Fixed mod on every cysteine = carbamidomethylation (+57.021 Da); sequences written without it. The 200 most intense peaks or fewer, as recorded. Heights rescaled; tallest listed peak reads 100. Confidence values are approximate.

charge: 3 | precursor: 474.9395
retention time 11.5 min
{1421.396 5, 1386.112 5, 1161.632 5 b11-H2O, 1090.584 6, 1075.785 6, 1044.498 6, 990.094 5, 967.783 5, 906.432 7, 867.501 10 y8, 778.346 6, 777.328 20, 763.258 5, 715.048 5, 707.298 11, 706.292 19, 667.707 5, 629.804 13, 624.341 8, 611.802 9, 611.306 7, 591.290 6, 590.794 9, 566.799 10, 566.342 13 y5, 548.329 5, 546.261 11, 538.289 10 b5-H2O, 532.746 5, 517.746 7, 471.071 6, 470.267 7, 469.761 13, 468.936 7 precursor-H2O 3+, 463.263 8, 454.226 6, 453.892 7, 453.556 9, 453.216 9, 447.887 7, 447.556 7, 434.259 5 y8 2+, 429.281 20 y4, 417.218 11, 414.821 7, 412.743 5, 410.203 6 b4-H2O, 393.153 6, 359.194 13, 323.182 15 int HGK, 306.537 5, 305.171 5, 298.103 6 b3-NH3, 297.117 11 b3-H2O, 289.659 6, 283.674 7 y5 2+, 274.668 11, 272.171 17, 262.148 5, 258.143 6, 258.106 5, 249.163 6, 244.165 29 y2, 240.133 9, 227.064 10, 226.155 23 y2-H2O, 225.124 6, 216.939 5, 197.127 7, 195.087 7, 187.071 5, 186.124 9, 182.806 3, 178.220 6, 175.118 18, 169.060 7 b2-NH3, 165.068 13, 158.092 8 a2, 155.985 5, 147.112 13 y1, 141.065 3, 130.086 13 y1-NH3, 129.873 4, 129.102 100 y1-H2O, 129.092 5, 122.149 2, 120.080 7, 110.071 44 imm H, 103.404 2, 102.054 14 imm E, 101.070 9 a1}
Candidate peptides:
* QGEIKTSLHGKPK 0.90
Modifications: none; Monoisotopic mass: 1421.7991 Da; Intensity explained: 42%; Cleavages seen: 5 of 12; Order not shown by the fragments: Q1-K5, T6-L8, G10-K11

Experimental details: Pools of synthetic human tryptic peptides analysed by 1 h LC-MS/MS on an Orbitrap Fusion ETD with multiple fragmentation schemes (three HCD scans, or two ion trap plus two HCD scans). Conditions of this sample: run type: standard. The peptide ions were fragmented by HCD. No biological sample was used; the peptides were synthesised.